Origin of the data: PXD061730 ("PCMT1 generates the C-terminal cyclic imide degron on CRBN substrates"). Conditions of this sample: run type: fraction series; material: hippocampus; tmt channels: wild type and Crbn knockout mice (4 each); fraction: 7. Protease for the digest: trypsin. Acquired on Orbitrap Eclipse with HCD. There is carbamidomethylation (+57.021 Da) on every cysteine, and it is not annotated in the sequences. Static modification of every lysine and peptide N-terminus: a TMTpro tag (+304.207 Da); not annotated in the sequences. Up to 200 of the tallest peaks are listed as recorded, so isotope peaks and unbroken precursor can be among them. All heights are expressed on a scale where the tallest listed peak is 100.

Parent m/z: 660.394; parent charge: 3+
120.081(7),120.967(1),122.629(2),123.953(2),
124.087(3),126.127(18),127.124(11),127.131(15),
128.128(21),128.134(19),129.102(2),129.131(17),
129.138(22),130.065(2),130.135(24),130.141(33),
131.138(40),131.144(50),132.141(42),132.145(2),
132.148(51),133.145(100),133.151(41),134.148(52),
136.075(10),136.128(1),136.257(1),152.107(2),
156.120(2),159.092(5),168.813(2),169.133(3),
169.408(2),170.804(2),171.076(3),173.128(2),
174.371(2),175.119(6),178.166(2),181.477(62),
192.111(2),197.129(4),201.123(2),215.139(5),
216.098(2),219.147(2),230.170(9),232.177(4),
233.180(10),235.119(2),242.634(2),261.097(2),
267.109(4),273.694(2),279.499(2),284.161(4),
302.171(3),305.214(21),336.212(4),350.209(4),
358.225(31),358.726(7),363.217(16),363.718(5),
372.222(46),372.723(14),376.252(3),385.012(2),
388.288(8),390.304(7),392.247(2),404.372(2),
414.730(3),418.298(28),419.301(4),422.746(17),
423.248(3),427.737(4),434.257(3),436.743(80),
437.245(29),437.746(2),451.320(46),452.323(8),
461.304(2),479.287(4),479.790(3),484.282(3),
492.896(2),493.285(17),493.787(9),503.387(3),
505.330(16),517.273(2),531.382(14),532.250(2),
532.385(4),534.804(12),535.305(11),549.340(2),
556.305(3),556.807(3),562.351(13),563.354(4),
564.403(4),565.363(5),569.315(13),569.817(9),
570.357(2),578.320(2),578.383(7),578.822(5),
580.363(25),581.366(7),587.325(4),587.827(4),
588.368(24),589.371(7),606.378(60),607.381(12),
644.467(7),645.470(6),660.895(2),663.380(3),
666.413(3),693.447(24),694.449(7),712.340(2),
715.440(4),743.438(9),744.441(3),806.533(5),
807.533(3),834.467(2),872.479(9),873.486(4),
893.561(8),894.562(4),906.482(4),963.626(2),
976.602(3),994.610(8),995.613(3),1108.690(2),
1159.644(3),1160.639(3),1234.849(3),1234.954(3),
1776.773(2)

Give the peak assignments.
reporter 126.127, reporter 127.124, reporter 127.131, reporter 128.128, reporter 128.134, reporter 129.131, reporter 129.138, reporter 130.135, reporter 130.141, reporter 131.138, reporter 131.144, reporter 132.141, reporter 132.145, reporter 132.148, reporter 133.145, reporter 133.151, reporter 134.148, internal SL-CO 173.128, internal LT-H2O 197.129, internal SL 201.123, internal LT 215.139, internal HE 267.109, internal LTS-H2O 284.161, internal LTS 302.171, tag ion 305.214, b4-H2O++ 363.217, b4-H2O++ 13C 363.718, b4++ 372.222, b4++ 13C 372.723, a1 390.304, b1 418.298, b1 13C 419.301, b5-H2O++ 427.737, b5++ 436.743, b5++ 13C 437.245, b5++ 13C2 437.746, y1 451.320, y1 13C 452.323, b6-H2O++ 484.282, b6++ 493.285, b6++ 13C 493.787, b2 505.330, b7-H2O++ 534.804, b7-H2O++ 13C 535.305, y2-H2O 562.351, y2-H2O 13C 563.354, b8-H2O++ 578.320, a3 578.383, y2 580.363, y2 13C 581.366, b8++ 587.325, b8++ 13C 587.827, b3-H2O 588.368, b3-H2O 13C 589.371, b3 606.378, b3 13C 607.381, y3 693.447, y3 13C 694.449, a4 715.440, b4 743.438, b4 13C 744.441, y4 806.533, y4 13C 807.533, b5 872.479, b5 13C 873.486, y5 893.561, y5 13C 894.562, y6-H2O 976.602, y6 994.610, y6 13C 995.613

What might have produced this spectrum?
LSTHELTSLLEK (99%)

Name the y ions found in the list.
y1, y2, y3, y4, y5 and y6.